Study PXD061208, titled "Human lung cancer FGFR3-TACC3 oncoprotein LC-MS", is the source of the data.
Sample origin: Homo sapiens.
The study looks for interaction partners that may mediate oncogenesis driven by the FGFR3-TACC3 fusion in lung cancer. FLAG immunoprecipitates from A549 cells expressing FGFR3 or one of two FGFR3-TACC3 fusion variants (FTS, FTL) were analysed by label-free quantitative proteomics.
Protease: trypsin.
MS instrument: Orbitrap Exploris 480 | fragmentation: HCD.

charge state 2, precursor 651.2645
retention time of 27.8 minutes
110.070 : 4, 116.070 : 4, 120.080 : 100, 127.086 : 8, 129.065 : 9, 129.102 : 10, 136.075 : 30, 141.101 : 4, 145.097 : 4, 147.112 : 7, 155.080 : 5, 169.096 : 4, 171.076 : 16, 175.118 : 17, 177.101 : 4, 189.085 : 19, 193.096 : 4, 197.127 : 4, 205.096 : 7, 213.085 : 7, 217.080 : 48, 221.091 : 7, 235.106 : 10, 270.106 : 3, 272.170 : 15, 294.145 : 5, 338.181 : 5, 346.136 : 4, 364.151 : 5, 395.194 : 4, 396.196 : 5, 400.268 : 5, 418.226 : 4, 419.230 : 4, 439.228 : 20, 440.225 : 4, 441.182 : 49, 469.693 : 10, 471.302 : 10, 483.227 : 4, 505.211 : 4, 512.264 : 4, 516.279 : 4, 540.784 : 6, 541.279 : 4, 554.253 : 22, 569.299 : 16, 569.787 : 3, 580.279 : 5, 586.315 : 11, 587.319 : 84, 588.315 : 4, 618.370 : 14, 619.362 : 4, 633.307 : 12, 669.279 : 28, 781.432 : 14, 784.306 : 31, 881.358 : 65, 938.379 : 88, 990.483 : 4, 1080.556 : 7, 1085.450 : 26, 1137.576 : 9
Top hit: TDFGPDDDTYR
Estimated probability: 0.99
Modified residues: none
Explained intensity: 63%
Bonds covered: 9 of 10
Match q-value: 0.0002
Protein match: Zinc finger and BTB domain-containing protein 11 (ZBTB11, O95625)
Species: Homo sapiens
Neutral mass: 1300.514 Da
Order not fixed by the main ion series: T1-D2
Fragment assignments:
F immonium 120.080
int(GP-28) 127.086
Y immonium 136.075
int(GP) 155.080
y1 175.118
int(FG-28) 177.101
a2 189.085
int(FG) 205.096
int(PD) 213.085
b2 217.080
int(GPD) 270.106
y2 338.181
b3-18 346.136
b3 364.151
y3 439.228
y7^2 441.182
y8^2 469.693
y4 554.253
y5 669.279
y6 784.306
y7 881.358
y8 938.379
y9 1085.450